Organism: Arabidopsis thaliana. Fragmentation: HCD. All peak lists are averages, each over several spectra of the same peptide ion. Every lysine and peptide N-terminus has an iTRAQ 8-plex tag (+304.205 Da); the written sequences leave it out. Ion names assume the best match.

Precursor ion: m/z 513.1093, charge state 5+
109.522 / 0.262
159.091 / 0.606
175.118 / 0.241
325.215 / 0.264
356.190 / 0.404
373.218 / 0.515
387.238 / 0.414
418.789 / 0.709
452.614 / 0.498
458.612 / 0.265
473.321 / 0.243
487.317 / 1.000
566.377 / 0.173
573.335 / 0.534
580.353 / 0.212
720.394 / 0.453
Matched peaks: [(159.091, "immonium W"), (175.118, "y1"), (325.215, "b3+++"), (356.190, "y3-NH3"), (373.218, "y3"), (387.238, "b4+++"), (418.789, "b2++"), (458.612, "b6+++"), (487.317, "b3++"), (573.335, "y5"), (580.353, "b4++"), (720.394, "y6")]
Candidate peptides: {"VKHWITINQLFTVPTR": 0.99}
Elemental formula: C106[13C]14H193N31[15N]2O28 | Calculated mass: 2560.5103 Da | Matched intensity: 83% | Cleavages seen: 8 of 15 | Protein match: Myrosinase 2 (TGG2, Q9C5C2)